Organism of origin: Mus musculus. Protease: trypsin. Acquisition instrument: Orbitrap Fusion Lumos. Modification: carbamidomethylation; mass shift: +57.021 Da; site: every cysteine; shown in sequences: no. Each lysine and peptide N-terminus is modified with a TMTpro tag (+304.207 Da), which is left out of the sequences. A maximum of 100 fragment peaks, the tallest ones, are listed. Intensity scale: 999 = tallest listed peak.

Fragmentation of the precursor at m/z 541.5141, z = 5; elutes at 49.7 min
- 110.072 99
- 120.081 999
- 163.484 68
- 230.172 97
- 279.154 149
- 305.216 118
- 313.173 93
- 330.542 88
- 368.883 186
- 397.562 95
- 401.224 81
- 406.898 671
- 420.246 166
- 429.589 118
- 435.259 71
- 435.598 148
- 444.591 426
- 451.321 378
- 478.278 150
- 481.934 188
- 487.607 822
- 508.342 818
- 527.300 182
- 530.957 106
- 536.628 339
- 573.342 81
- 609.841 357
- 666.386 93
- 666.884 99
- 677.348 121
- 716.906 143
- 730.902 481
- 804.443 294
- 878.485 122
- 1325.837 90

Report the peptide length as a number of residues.
Number of residues: 15.

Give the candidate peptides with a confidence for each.
DHKDNLEFFLTNLGK (0.99)

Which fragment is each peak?
m/z 110.072: imm H
m/z 120.081: imm F
m/z 279.154: b2(2+)
m/z 305.216: intact tag
m/z 330.542: b3(3+)
m/z 368.883: b4(3+)
m/z 406.898: b5(3+)
m/z 420.246: b1
m/z 444.591: b6(3+)
m/z 451.321: y1
m/z 487.607: b7(3+)
m/z 508.342: y2
m/z 536.628: b8(3+)
m/z 609.841: b5(2+)
m/z 666.386: b6(2+)
m/z 666.884: b6(2+) 13C
m/z 730.902: b7(2+)
m/z 804.443: b8(2+)

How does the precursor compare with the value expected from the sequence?
Computed m/z 541.5115, giving +4.7 ppm error.

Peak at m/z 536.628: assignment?
The m/z 536.628 peak is b8(3+), meaning the first 8 residues (DHKDNLEF), charge 3+.

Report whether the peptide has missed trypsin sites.
The number of missed sites is 1: after K3.

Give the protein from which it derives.
Fatty acid synthase (Fasn, P19096), residues 788 to 802.